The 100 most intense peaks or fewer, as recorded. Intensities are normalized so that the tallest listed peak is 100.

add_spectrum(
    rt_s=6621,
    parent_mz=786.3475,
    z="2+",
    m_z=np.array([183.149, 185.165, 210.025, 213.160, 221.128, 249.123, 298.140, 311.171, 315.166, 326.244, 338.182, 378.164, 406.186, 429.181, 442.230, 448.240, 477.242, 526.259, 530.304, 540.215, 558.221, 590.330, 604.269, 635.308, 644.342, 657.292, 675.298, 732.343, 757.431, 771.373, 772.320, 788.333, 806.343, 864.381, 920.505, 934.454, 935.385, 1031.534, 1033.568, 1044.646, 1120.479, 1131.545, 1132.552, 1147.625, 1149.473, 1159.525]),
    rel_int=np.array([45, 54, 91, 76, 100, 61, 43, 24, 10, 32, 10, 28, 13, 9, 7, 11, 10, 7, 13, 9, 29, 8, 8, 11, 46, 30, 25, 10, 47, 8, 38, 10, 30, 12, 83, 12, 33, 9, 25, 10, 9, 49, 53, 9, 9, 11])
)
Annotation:
b2+ +TF 249.123
b3+ +E 378.164
b5+ +PE 604.269
b6+ +A 675.298
b7+ +M 806.343
b8+ +E 935.385
b10+ +VD 1149.473
b6-H2O+ 657.292
b7-H2O+ 788.333
a2+ 221.128
int. PEA 298.140
int. PEAM 429.181
int. PEAME 558.221
Plausible peptides:
1. TFEPEAMEVDAAVY [0.99]
Chemical formula: C70H102N14O25S | Calculated monoisotopic mass: 1570.6861 Da | Bonds covered: 7 of 13 | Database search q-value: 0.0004 | Source protein: Apolipoprotein B-100 (LOC106571178, A0A1S3M854) | Residues: 390-403 | Organism: Salmo salar | Neutral mass: 1570.680 Da | Termini: one end was not made by the enzyme | Order taken from the database: T1-F2, P4-E5, V9-D10, A11-Y14

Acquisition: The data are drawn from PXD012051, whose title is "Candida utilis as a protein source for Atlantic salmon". Source species: Salmo salar. Sample details: material: blood plasma. Digestion: trypsin. Instrument of acquisition: Q Exactive.